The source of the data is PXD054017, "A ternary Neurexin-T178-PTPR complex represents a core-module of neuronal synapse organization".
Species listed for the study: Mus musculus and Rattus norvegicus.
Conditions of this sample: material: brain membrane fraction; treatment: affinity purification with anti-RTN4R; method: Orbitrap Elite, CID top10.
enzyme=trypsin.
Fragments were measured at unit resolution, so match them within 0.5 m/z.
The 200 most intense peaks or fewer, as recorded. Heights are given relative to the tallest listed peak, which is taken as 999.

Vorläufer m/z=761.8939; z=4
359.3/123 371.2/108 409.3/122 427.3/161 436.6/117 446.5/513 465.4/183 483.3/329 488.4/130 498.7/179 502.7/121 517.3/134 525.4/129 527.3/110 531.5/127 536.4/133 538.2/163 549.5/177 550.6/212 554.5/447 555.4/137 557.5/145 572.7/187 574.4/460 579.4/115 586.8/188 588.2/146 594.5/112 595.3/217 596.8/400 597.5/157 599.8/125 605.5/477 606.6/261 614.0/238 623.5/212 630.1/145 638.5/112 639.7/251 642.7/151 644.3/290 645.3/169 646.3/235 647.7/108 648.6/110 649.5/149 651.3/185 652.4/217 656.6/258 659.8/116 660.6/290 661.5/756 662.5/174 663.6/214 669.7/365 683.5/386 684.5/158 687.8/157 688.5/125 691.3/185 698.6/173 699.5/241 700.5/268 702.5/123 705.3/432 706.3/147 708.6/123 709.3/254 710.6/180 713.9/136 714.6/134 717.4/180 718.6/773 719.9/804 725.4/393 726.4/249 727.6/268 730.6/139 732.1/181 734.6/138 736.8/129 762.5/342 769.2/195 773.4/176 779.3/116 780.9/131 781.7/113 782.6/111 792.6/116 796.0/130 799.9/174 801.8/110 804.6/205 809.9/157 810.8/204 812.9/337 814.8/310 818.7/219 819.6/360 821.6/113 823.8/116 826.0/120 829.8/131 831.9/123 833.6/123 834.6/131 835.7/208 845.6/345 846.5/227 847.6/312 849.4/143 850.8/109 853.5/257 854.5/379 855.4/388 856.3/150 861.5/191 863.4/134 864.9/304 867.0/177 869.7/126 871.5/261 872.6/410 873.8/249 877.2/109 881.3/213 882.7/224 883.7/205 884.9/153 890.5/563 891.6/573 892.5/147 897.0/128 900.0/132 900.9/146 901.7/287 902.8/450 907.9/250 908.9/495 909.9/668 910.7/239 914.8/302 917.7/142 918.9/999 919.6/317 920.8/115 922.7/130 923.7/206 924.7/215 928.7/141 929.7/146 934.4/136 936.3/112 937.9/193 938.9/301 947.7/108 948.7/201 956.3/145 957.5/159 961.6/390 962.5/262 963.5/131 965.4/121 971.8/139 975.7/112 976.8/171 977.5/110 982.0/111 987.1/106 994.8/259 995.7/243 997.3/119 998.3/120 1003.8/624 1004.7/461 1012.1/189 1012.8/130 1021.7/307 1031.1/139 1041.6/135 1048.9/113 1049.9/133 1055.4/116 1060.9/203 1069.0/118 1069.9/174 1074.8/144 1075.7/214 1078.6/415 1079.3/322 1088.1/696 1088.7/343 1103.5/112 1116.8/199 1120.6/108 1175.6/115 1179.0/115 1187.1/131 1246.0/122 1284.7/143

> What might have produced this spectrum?
ASQPVAESTPAGLGAAVYEEILQTSQSIAR
Match confidence: 99%
Not ruled out: none close

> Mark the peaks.
m/z 359.3: y3
m/z 446.5: y4
m/z 483.3: b5
m/z 536.4: b6-H2O
m/z 554.5: b6
m/z 555.4: b6 iso1
m/z 574.4: y5
m/z 661.5: y6
m/z 662.5: y6 iso1
m/z 669.7: b15++
m/z 683.5: b7
m/z 684.5: b7 iso1
m/z 705.3: b16++
m/z 871.5: b9
m/z 890.5: y16++ or y8
m/z 918.9: y17++
m/z 1003.8: y9 or y19++
m/z 1021.7: b21++ or b11-H2O
m/z 1088.1: y21++
m/z 1116.8: y10

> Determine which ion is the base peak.
m/z 918.9 represents y17++, namely the last 17 residues (GAAVYEEILQTSQSIAR), charge 2+.

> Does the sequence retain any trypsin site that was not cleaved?
None were missed.

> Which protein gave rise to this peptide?
Protein bassoon (Bsn, O88737, Mus musculus), residues 1251 to 1280.